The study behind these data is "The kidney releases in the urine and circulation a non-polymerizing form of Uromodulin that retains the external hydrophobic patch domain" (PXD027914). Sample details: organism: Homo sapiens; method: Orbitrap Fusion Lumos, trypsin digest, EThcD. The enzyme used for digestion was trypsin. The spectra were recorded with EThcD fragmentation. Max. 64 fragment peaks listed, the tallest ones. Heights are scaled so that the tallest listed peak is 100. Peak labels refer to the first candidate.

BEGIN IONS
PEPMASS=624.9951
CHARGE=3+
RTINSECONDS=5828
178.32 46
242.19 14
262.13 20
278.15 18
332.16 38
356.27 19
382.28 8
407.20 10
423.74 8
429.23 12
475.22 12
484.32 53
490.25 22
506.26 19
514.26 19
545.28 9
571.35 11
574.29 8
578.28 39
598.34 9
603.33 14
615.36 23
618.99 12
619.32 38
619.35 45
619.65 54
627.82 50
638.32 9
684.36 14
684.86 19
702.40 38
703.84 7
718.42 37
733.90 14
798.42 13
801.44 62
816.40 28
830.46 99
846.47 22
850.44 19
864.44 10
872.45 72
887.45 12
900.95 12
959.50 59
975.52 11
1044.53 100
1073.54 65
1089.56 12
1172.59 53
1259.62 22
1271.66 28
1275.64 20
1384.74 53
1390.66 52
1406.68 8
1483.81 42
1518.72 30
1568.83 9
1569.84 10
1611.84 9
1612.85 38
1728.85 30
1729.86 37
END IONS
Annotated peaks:
mz,ion
242.19,b2
262.13,z2
278.15,y2
356.27,c3
407.20,y3
423.74,y7^2
484.32,c4
490.25,z4
506.26,y4
514.26,b8^2
545.28,y9^2
578.28,b9^2
598.34,b5
603.33,z5
615.36,c5
618.99,precursor-H2O^3
619.32,precursor-NH3^3
619.35,y5
619.65,precursor-NH3^3 M+1
627.82,b10^2
638.32,y10^2
684.36,b11^2
684.86,b11^2 M+1
702.40,z6
703.84,y11^2
718.42,y6
733.90,b12^2
798.42,b13^2
801.44,c6
816.40,y13^2
830.46,z7
846.47,y7
872.45,c14^2
959.50,z8
975.52,y8
1044.53,c8
1073.54,z9
1089.56,y9
1172.59,c9
1259.62,z10
1271.66,c10
1275.64,y10
1384.74,c11
1390.66,z11
1406.68,y11
1483.81,c12
1518.72,z12
1611.84,c13-H
1612.85,c13
1728.85,z14
1729.86,z14+H
Candidates:
* KLPQMWNEQVIVEMK: almost certain
Modified residues: none | Molecular formula: C84H137N21O23S2 | Precursor mass error: -0.2 ppm | Share of listed intensity explained: 89% | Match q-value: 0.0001 | Neutral mass: 1871.963 Da